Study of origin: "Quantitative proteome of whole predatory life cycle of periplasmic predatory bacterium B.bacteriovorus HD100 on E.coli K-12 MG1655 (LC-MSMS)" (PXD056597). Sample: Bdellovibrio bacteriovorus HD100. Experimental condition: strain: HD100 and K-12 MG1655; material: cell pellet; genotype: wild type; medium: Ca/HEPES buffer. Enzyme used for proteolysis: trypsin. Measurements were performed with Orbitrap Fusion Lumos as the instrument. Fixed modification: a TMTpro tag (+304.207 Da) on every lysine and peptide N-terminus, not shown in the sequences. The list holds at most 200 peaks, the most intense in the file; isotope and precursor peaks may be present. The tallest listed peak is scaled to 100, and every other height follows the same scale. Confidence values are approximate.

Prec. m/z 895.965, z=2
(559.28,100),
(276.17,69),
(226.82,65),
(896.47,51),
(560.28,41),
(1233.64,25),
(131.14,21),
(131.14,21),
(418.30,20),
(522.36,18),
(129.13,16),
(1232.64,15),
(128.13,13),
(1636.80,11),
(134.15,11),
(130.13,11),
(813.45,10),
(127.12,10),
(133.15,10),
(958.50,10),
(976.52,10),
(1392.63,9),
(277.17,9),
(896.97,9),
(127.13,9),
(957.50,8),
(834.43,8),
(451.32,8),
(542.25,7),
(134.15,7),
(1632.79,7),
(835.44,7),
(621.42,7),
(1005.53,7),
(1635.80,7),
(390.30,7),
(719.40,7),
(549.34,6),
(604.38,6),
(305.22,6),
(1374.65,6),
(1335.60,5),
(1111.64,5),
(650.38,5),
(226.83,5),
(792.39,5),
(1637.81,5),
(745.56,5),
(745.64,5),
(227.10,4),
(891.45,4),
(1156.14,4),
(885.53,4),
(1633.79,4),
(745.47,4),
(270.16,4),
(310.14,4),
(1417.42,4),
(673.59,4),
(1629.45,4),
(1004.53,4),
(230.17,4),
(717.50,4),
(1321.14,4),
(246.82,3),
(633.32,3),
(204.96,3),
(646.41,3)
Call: LWDDGIIDPADTR
Conf.: uncertain
Other possibilities: IWDDGIIDPADTR [outside chance]
Leucine and isoleucine cannot be told apart here.
Measured neutral mass: 1789.915 Da
Matched peaks, taking the likeliest candidate:
127.12,reporter ion
127.13,reporter ion
128.13,reporter ion
129.13,reporter ion
130.13,reporter ion
131.14,reporter ion
131.14,reporter ion
133.15,reporter ion
134.15,reporter ion
134.15,reporter ion
276.17,y2
277.17,y2 isotope
305.22,intact tag
390.30,a1
418.30,b1
542.25,y5-NH3
559.28,y5
560.28,y5 isotope
604.38,b2
719.40,b3
834.43,b4
835.44,b4 isotope
891.45,b5
957.50,y9
958.50,y9 isotope
1004.53,b6
1232.64,b8